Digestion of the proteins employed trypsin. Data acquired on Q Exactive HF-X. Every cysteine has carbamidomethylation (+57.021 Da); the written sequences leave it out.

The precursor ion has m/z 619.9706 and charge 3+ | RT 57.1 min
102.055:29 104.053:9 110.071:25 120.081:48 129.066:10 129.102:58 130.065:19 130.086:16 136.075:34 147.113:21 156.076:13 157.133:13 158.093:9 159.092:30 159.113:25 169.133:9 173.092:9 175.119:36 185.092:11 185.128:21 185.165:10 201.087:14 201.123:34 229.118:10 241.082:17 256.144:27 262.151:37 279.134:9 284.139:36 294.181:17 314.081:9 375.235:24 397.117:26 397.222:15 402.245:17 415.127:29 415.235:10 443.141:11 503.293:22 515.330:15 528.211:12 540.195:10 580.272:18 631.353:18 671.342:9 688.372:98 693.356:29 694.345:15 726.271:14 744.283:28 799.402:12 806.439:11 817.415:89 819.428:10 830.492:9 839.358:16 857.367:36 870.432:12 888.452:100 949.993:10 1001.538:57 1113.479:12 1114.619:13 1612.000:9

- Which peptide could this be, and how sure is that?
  {"EEDSPWLLAEGQQLSR": "99%"}

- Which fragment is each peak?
  175.119 [y(1)], 262.151 [y(2)], 375.235 [y(3)], 503.293 [y(4)], 631.353 [y(5)], 688.372 [y(6)], 817.415 [y(7)], 888.452 [y(8)], 1001.538 [y(9)], 1114.619 [y(10)], 744.283 [b(6)], 857.367 [b(7)], 158.093 [y(1)-NH3], 671.342 [y(6)-NH3], 799.402 [y(7)-H2O], 241.082 [b(2)-H2O], 443.141 [b(4)-H2O], 540.195 [b(5)-H2O], 726.271 [b(6)-H2O], 839.358 [b(7)-H2O], 102.055 [a(1)], 157.133 [int LA-CO], 173.092 [int AE-CO], 185.092 [int SP], 185.128 [int LA], 201.087 [int AE], 201.123 [int LS], 256.144 [int PW-CO], 284.139 [int PW], 397.222 [int PWL], 159.092 [W immonium]

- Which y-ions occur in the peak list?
  y1, y2, y3, y4, y5, y6, y7, y8, y9 and y10.

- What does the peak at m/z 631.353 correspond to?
  Assignment for m/z 631.353: y(5), i.e. the last 5 residues (QQLSR), charge 1+.

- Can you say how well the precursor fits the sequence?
  The calculated m/z comes out at 619.9708, for an error of -0.3 ppm.

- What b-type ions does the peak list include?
  b6 and b7.